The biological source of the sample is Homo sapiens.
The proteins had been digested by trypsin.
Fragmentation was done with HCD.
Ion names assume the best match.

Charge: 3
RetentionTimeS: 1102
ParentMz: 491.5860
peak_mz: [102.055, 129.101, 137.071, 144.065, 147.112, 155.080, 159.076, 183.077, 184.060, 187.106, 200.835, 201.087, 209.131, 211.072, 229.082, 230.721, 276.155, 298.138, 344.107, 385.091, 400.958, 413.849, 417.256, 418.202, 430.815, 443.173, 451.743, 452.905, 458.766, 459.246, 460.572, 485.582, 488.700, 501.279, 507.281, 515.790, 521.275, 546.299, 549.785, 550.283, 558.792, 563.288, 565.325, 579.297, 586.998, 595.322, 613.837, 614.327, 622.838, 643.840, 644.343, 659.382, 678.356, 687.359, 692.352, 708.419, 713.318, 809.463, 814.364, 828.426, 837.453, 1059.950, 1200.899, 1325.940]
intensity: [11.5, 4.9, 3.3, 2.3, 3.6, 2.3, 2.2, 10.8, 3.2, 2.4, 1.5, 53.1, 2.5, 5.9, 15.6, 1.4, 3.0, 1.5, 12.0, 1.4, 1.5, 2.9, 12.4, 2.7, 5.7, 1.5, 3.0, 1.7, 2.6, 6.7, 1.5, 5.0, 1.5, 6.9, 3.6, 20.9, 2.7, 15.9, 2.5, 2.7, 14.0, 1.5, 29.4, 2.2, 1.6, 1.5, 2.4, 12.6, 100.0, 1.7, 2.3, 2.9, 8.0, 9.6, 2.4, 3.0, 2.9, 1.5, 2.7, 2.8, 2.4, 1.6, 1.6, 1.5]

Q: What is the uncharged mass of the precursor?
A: (m/z − 1.00728) × 3 = 1471.736 Da.

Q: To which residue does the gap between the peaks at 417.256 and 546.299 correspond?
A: The gap equals 129.043 and corresponds to glutamate (E), which has a residue mass of 129.043.

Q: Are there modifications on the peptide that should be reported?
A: Yes; acetylation on the N-terminus.

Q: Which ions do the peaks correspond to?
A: 147.11 = y1 +K, 417.26 = y4 +GGR, 209.13 = y4²⁺, 546.30 = y5 +E, 659.38 = y6 +L, 458.77 = y8²⁺ +RT, 515.79 = y9²⁺ +N, 565.33 = y10²⁺ +V, 622.84 = y11²⁺ +D, 687.36 = y12²⁺ +E, 229.08 = b2 +(ac)-GE, 344.11 = b3 +D, 443.17 = b4 +V, 713.32 = b6 +NR, 814.36 = b7 +T, 129.10 = y1-H2O, 507.28 = y9-NH3²⁺, 613.84 = y11-H2O²⁺, 614.33 = y11-NH3²⁺, 678.36 = y12-H2O²⁺, 211.07 = b2-H2O, 201.09 = a2, 485.58 = prec-H2O³⁺, 102.06 = imm. E

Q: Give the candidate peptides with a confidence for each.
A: (ac)-GEDVNRTLEGGRK - 99%

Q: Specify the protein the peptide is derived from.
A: Myotrophin (MTPN, P58546), residues 25 to 37.

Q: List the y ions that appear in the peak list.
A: y1, y4, y5, y6, y8, y9, y10, y11 and y12.